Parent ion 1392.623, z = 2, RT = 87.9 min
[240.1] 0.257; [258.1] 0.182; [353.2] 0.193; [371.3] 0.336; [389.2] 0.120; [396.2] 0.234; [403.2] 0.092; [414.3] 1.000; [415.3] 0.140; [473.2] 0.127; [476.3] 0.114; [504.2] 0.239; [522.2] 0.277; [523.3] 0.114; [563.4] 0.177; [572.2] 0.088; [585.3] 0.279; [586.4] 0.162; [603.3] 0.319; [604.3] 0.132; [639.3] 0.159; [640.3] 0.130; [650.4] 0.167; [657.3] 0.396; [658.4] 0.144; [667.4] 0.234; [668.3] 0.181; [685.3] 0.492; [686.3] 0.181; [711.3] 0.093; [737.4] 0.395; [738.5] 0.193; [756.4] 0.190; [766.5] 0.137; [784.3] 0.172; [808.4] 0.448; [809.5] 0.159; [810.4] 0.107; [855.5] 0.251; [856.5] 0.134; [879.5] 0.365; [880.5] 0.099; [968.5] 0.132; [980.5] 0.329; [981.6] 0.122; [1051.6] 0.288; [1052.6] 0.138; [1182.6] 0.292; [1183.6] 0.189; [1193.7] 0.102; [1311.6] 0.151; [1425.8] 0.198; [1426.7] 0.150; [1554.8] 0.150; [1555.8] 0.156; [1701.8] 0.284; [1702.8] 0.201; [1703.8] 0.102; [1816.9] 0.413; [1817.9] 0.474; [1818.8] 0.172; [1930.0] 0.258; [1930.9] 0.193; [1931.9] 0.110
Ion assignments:
m/z 389.2: y3 +LEK
m/z 476.3: y4 +S
m/z 563.4: y5 +S
m/z 650.4: y6 +S
m/z 737.4: y7 +S
m/z 808.4: y8 +A
m/z 879.5: y9 +A
m/z 980.5: y10 +T
m/z 1051.6: y11 +A
m/z 1182.6: y12 +M
m/z 1311.6: y13 +E
m/z 1425.8: y14 +N
m/z 1554.8: y15 +E
m/z 1701.8: y16 +F
m/z 1816.9: y17 +D
m/z 1930.0: y18 +L
m/z 258.1: b2 +EK
m/z 371.3: b3 +L
m/z 522.2: b4 +C(triox)
m/z 685.3: b5 +Y
m/z 784.3: b6 +V
m/z 855.5: b7 +A
m/z 968.5: b8 +L
m/z 240.1: b2-18
m/z 353.2: b3-18
m/z 504.2: b4-18
m/z 667.4: b5-18
m/z 766.5: b6-18
m/z 657.3: a5
m/z 756.4: a6
m/z 523.3: b4 isotope
m/z 686.3: b5 isotope
m/z 738.5: y7 isotope
m/z 809.5: y8 isotope
m/z 856.5: b7 isotope
m/z 880.5: y9 isotope
m/z 981.6: y10 isotope
m/z 1052.6: y11 isotope
m/z 1183.6: y12 isotope
m/z 1426.7: y14 isotope
m/z 1555.8: y15 isotope
m/z 1702.8: y16 isotope
m/z 1817.9: y17 isotope
m/z 1930.9: y18 isotope
Interpretation: EKLC(triox)YVALDFENEMATAASSSSLEK - 0.85
Chemical formula: C117H186N28O46S2
Bonds covered: 21 of 24
Order taken from the database: E1-K2, L23-K25

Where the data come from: Taxonomy: Homo sapiens. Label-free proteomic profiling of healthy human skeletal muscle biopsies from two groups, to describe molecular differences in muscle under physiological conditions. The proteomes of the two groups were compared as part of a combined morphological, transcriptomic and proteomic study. Recorded for this sample: material: skeletal muscle biopsy; clinical group: healthy (no neuromuscular disorder); extract: whole tissue protein lysate, tryptic digest. Digest: trypsin. MS2 spectra: HCD, acquired on Orbitrap Fusion Lumos. Fragment m/z values are accurate only to about 0.5.